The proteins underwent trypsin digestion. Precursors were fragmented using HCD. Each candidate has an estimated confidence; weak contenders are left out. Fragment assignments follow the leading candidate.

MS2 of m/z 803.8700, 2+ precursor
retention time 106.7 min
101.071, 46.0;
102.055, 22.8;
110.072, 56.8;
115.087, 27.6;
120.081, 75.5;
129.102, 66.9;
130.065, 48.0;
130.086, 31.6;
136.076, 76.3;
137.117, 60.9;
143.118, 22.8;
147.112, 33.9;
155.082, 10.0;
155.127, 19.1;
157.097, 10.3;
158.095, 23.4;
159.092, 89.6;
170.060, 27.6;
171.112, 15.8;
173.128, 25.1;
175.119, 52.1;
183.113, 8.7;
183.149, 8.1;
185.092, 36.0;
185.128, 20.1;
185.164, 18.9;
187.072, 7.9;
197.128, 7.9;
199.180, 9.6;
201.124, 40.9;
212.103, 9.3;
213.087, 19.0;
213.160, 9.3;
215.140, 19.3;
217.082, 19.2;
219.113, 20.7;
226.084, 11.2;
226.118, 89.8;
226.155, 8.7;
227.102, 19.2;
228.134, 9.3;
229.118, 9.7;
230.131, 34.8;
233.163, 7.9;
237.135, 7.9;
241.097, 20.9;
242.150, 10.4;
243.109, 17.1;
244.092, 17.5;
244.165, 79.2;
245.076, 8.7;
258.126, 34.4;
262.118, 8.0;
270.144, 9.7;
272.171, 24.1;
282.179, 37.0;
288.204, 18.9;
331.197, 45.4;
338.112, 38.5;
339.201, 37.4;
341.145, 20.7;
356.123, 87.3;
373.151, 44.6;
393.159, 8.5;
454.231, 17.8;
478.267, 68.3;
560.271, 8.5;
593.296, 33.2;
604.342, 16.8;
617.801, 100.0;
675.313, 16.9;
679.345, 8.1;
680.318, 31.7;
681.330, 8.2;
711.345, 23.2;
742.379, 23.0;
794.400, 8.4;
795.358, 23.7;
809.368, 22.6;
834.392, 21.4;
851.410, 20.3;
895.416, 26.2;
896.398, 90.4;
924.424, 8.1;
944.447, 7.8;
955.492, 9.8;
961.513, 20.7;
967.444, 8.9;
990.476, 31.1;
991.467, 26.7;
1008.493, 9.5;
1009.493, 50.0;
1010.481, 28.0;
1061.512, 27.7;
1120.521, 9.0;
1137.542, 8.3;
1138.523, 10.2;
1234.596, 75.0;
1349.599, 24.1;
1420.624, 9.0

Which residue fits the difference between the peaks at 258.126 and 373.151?
A difference of 115.025 is observed; it matches aspartate (D), residue mass 115.027.

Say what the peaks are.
{"147.112": "y1+ +K", "244.165": "y2+ +P", "331.197": "y3+ +S", "478.267": "y4+ +F", "593.296": "y5+ +N[Deamidated]", "680.318": "y6+ +S", "809.368": "y7+ +E", "896.398": "y8+ +S", "1009.493": "y9+ +I", "1137.542": "y10+ +Q", "1234.596": "y11+ +P", "617.801": "y11++", "675.313": "y12++ +D", "258.126": "b2+ +WA", "373.151": "b3+ +D", "711.345": "b6+ +PQI", "129.102": "y1-H2O+", "130.086": "y1-NH3+", "226.155": "y2-H2O+", "991.467": "y9-H2O+", "1120.521": "y10-NH3+", "560.271": "y10-H2O++", "230.131": "a2+", "795.358": "prec-NH3++", "339.201": "internal-PQI", "341.145": "internal-DPQ", "454.231": "internal-DPQI", "101.071": "immonium Q", "102.055": "immonium E", "120.081": "immonium F", "159.092": "immonium W"}

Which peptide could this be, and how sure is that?
WADPQISESN[Deamidated]FSPK
Est. probability: 99%